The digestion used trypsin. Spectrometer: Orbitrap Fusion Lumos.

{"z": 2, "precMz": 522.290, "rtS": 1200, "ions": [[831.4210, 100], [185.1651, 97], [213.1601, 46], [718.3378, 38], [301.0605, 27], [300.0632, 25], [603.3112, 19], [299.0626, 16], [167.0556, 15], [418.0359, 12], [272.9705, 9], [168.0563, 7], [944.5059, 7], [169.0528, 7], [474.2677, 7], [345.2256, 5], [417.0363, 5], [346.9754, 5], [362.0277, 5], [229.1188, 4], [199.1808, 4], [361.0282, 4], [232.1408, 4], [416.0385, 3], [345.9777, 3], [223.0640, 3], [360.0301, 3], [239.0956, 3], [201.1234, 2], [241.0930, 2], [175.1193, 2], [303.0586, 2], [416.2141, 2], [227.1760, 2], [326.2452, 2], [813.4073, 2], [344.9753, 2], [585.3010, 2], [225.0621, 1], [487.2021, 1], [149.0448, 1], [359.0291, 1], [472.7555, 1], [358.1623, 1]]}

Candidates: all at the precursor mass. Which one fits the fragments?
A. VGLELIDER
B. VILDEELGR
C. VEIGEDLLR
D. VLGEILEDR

VILDEELGR, choice B. Per candidate, the matched b and y ions number 3 for A, 12 for B, 4 for C and 6 for D.

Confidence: very high
Peak identities: [(175.1193, "y1"), (185.1651, "a2"), (199.1808, "internal IL-CO"), (201.1234, "internal LD-CO"), (213.1601, "b2"), (227.1760, "internal IL"), (229.1188, "internal LD"), (232.1408, "y2"), (326.2452, "b3"), (345.2256, "y3"), (358.1623, "internal LDE"), (416.2141, "y7^2"), (472.7555, "y8^2"), (474.2677, "y4"), (487.2021, "internal LDEE"), (585.3010, "y5-H2O"), (603.3112, "y5"), (718.3378, "y6"), (813.4073, "y7-H2O"), (831.4210, "y7"), (944.5059, "y8")]